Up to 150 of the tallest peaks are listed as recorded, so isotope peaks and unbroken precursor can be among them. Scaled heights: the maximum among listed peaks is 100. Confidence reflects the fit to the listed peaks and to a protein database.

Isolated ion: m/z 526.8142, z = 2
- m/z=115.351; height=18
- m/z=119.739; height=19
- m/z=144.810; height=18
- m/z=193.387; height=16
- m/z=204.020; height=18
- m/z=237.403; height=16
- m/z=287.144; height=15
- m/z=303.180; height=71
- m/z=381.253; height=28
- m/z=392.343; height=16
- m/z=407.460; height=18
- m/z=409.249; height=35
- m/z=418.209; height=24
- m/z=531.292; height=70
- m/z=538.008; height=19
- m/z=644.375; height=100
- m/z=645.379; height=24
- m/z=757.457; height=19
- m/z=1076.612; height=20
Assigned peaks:
y2	303.180
y3	418.209
y4	531.292
y5	644.375
y6	757.457
b4	409.249
a4	381.253
y5 isotope	645.379
First choice: (-17.03)-QALLLLDQR (0.99)
Molecular formula: C47H81N13O14
Share of listed intensity explained: 66%
Backbone bonds with an ion: 5 of 8
Source protein: Methylthioribose-1-phosphate isomerase (mtnA, A0A4P6HIL0)
Position in protein: 12-20
Order not shown by the fragments: Q1-L3, Q8-R9

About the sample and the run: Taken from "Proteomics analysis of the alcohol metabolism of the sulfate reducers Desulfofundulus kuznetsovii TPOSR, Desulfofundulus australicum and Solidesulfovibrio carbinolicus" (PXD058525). Recorded for this sample: material: cells; genotype: wild type; treatment: electron donor: ethanol; dose: 20 mM; medium: sulfate basal medium with cobalt and vitamin B12; time: mid-exponential phase. The proteins were cleaved with trypsin. The instrument in this experiment was Orbitrap Exploris 480; ions were fragmented by HCD.